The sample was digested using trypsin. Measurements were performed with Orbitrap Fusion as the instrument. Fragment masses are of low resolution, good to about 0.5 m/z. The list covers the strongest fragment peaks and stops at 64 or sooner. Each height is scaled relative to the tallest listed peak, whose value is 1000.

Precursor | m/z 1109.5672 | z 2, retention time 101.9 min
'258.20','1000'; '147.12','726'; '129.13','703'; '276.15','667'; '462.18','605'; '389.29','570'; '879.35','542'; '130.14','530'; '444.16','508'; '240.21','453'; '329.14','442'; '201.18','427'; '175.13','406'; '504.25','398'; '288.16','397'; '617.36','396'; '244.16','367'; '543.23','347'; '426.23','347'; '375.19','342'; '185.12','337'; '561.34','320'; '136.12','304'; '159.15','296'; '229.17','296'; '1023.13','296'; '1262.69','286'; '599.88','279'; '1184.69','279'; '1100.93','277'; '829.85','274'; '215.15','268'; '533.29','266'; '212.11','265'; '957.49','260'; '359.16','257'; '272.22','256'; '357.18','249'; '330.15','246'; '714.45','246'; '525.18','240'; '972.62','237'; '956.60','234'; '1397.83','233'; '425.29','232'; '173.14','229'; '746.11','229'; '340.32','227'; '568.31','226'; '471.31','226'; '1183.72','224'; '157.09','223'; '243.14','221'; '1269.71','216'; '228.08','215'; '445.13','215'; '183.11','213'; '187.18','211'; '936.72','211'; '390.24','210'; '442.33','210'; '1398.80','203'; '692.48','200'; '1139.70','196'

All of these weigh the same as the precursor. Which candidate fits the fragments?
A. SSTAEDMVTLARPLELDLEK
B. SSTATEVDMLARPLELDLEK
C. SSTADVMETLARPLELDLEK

Answer: C, SSTADVMETLARPLELDLEK. The b and y ions that match come to 12 for A, 12 for B and 17 for C.

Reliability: very strong
Peaks accounted for: 389.29 -> y3 +LEK | 504.25 -> y4 +D | 617.36 -> y5 +L | 956.60 -> y8 +PLE | 1183.72 -> y10 +AR | 1397.83 -> y12 +TL | 879.35 -> y15^2 +VME | 936.72 -> y16^2 +D | 175.13 -> b2 +SS | 462.18 -> b5 +TAD | 561.34 -> b6 +V | 1262.69 -> b12 | 129.13 -> y1-H2O | 157.09 -> b2-H2O | 329.14 -> b4-H2O | 444.16 -> b5-H2O | 543.23 -> b6-H2O | 533.29 -> a6 | 147.12 -> y1 or a2 | 258.20 -> b3-H2O or y2-H2O | 276.15 -> y2 or b3 | 390.24 -> y3 isotope | 1398.80 -> y12 isotope